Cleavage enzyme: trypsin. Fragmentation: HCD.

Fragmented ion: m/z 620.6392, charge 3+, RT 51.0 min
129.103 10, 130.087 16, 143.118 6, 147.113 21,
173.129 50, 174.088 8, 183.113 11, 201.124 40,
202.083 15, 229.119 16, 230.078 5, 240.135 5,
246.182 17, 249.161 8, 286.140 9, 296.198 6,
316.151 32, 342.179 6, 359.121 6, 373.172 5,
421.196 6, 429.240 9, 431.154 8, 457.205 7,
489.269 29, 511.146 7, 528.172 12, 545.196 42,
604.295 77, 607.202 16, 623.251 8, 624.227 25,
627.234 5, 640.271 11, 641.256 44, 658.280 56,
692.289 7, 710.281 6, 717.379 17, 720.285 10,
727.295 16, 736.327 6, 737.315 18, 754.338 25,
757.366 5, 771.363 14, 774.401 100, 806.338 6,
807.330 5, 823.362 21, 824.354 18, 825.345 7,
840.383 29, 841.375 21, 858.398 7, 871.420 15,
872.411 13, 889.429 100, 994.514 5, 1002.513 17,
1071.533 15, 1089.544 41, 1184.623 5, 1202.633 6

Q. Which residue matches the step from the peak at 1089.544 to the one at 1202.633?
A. The distance between the peaks is 113.089, which fits the residue mass of leucine or isoleucine (L/I), 113.084.

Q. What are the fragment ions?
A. y1-H2O 129.103, y1-NH3 130.087, y1 147.113, int. LS-CO 173.129, a2 174.088, int. LS-H2O 183.113, int. LS 201.124, b2 202.083, int. LD 229.119, int. DN 230.078, y2 246.182, int. LDG 286.140, int. SLD 316.151, int. NNL 342.179, int. DNE 359.121, int. SLDG 373.172, b4 431.154, int. DNNL 457.205, y4 489.269, b5-NH3 528.172, b5 545.196, y5 604.295, b6-H2O 640.271, b6-NH3 641.256, b6 658.280, y6 717.379, b7-NH3 754.338, b7 771.363, y7 774.401, b8-H2O 840.383, b8-NH3 841.375, b8 858.398, y8-H2O 871.420, y8 889.429, y9 1002.513, y10-H2O 1071.533, y10 1089.544, y11-H2O 1184.623, y11 1202.633

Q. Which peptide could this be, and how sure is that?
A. NSDNNLLSLDGLDNEVK
How sure: 99%
Alternative assignments: none close